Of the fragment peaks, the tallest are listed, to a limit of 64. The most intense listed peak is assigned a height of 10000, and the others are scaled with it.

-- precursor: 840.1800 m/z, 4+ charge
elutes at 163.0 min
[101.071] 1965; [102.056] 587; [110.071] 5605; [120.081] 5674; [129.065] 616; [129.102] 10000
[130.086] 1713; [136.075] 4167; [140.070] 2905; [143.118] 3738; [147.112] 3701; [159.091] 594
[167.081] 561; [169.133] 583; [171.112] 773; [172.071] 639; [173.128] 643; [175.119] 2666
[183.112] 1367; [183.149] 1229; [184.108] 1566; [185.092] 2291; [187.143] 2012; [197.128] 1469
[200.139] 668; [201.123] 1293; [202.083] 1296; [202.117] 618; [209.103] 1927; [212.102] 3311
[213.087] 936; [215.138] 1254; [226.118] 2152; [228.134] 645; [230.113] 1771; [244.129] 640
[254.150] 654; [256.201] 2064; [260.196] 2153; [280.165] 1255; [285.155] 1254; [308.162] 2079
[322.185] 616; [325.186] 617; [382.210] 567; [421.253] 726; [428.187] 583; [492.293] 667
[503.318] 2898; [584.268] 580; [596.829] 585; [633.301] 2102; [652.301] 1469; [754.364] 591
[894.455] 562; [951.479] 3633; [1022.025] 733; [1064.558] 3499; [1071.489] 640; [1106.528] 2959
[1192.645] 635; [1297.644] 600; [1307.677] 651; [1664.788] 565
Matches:
#1 QTIGNSC(cam)GTIGLIHAVANNQDKLGFEDGSVLK with an M+1 precursor: 90%
Monoisotopic mass: 3355.6831 Da
Explained intensity: 61%
Bond coverage: 9 of 31
Protein's organism: Homo sapiens
Interpreted peaks: 101.071 a1; 102.056 Imm-E; 110.071 Imm-H; 120.081 Imm-F; 129.102 y1-H2O; 130.086 y1-NH3; 143.118 internal IG-CO; 147.112 y1; 171.112 internal IG; 172.071 internal GN; 202.083 internal NS; 202.117 a2; 209.103 internal HA; 212.102 b2-H2O; 213.087 b2-NH3; 215.138 y4-NH3(2+); 230.113 b2; 244.129 internal DK; 260.196 y2; 285.155 internal IGN; 322.185 internal IHA; 325.186 b3-H2O; 382.210 b4-H2O; 421.253 internal GLIH; 428.187 internal ANNQ; 503.318 y5; 584.268 b6-NH3; 596.829 y11(2+); 894.455 y8; 951.479 y9; 1064.558 y10; 1071.489 b11-H2O; 1192.645 y11; 1297.644 b13-H2O; 1307.677 y12

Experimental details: The sample was prepared from Homo sapiens. Recorded for this sample: strain: HUVEC (primary human umbilical vein endothelial cells); material: endothelial cells; treatment: interleukin 1-beta; extract: cytoplasmic fraction; method: Q Exactive, data-dependent acquisition, label-free. The protease used was trypsin. How were the ions fragmented? By HCD.